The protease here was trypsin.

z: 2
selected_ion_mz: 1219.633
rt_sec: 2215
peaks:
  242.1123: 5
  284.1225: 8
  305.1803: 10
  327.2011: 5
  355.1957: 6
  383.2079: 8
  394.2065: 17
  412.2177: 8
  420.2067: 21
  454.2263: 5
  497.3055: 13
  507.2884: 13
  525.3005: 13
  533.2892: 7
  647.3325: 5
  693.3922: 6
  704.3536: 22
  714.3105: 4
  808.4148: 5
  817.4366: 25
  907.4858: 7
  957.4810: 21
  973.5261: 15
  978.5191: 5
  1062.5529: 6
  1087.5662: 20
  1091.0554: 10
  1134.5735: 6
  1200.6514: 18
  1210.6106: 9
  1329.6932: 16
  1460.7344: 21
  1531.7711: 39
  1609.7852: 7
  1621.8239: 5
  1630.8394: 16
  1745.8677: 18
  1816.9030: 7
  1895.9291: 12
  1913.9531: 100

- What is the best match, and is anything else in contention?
  GLSGPLPADVAMELNGVLGNLN(deam)GTK
How sure: 99%

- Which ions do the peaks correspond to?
  242.1123 -> SGP internal, 284.1225 -> PAD internal, 305.1803 -> y3+, 327.2011 -> GVLG internal, 355.1957 -> LSGP internal, 394.2065 -> b5-H2O+, 412.2177 -> b5+, 420.2067 -> y4+, 454.2263 -> PADVA internal, 497.3055 -> a6+, 507.2884 -> b6-H2O+, 525.3005 -> b6+, 533.2892 -> y5+, 647.3325 -> y6+, 693.3922 -> b8+, 704.3536 -> y7+, 808.4148 -> b9+, 817.4366 -> y8+, 907.4858 -> b10+, 957.4810 -> y19++, 973.5261 -> y10+, 978.5191 -> b11+, 1062.5529 -> y21++, 1087.5662 -> y11+, 1091.0554 -> y22++, 1134.5735 -> y23++, 1200.6514 -> y12+, 1329.6932 -> y13+, 1460.7344 -> y14+, 1531.7711 -> y15+, 1621.8239 -> b17+, 1630.8394 -> y16+, 1745.8677 -> y17+, 1816.9030 -> y18+, 1895.9291 -> y19-H2O+, 1913.9531 -> y19+

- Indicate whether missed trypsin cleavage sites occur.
  Count: 0.

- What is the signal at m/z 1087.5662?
  The signal at m/z 1087.5662 is annotated y11+: the last 11 residues (NGVLGNLNGTK), charge 1+.

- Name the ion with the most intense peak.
  Assignment for m/z 1913.9531: y19+, i.e. the last 19 residues (PADVAMELNGVLGNLNGTK), charge 1+.